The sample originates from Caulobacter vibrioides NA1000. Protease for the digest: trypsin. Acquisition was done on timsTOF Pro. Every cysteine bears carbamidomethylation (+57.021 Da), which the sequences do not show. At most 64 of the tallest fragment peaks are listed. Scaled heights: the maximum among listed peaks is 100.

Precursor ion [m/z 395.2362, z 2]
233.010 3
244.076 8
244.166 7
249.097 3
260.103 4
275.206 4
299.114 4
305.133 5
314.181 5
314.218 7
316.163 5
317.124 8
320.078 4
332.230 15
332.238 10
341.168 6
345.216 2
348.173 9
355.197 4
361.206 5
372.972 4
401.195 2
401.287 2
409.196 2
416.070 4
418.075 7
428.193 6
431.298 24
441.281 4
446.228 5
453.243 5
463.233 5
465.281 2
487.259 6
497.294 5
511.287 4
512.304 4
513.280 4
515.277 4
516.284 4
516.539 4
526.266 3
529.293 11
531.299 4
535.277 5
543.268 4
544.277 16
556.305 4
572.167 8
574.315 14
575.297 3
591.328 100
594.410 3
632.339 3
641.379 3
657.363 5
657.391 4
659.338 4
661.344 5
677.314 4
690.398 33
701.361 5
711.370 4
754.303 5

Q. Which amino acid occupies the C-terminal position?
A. The residue is lysine (K).

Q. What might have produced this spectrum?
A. VVCVGKK (confidence 0.99)

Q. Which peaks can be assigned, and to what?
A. 591.33 = y5, 690.40 = y6, 431.30 = y4, 332.23 = y3, 314.22 = y3-H2O, 341.17 = b3-H2O, 275.21 = y2

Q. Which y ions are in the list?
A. y2, y3, y4, y5 and y6.